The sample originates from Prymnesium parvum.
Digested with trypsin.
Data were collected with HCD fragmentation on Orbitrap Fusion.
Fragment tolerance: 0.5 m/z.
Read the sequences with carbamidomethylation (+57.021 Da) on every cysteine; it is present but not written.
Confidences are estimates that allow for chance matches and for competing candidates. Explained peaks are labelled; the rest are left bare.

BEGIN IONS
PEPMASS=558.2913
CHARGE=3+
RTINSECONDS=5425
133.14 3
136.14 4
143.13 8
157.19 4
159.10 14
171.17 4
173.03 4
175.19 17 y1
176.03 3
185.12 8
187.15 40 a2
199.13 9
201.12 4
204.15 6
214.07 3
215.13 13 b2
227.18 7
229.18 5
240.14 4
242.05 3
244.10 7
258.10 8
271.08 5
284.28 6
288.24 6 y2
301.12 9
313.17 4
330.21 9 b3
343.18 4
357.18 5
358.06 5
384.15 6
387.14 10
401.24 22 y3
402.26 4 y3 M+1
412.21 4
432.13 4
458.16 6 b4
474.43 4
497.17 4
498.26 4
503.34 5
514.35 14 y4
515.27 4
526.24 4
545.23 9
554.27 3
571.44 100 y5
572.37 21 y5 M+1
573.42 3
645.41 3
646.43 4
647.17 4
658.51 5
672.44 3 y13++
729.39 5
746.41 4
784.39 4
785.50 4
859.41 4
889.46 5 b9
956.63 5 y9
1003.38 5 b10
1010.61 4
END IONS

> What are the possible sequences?
TLDQGMAGDNVGILIR
Confidence in the match: 99%
Competing matches: none